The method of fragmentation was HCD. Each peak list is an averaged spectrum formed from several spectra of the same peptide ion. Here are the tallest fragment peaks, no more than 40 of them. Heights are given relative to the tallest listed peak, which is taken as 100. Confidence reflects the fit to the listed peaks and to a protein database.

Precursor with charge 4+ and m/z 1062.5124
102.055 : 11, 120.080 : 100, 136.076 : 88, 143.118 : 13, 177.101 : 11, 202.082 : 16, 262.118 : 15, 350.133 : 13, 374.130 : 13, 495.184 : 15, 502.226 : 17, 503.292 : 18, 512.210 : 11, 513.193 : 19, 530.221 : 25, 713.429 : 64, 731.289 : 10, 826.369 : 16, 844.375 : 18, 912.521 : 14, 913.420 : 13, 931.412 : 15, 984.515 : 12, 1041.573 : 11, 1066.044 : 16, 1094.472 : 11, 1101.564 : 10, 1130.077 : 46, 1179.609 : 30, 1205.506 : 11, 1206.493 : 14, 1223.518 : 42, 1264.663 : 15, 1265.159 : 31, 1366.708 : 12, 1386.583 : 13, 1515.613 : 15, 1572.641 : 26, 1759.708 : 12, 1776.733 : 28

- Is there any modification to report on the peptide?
  No, nothing to report.

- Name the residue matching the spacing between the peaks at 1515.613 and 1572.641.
  The residue mass of glycine (G) is 57.021, which matches the gap of 57.028.

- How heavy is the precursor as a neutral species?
  4246.020 Da [(m/z − 1.00728) × 4].

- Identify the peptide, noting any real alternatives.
  1. SNGDGVGGSISYEYEGFGIVGAYGAADRTNLQEAQPLGNGKK (99%)

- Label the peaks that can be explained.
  {"imm(F)": 120.080, "imm(Y)": 136.076, "y7": 713.429, "y22++": 1130.077, "b13": 1223.518, "y25++ isotope": 1265.159, "y23++": 1179.609, "b18": 1776.733, "b16": 1572.641, "b6": 530.221, "b6-NH3": 513.193, "y5": 503.292, "b10": 844.375, "a6": 502.226, "b10-H2O": 826.369, "b2": 202.082, "y20++": 1066.044, "b11": 931.412, "int. GFG": 262.118, "y25++": 1264.663, "b15": 1515.613, "b13-NH3": 1206.493, "y9": 912.521, "b14": 1386.583, "int. YEG": 350.133, "b4": 374.130, "y19++": 984.515, "y27++": 1366.708, "b18-NH3": 1759.708, "b12": 1094.472, "b13-H2O": 1205.506, "b6-H2O": 512.210, "y10": 1041.573, "imm(E)": 102.055, "b9": 731.289, "y21++": 1101.564}

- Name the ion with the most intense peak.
  At m/z 120.080: imm(F), corresponding to the immonium ion of phenylalanine.

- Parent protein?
  Outer membrane porin F (ompF, P02931), residues 191 to 232.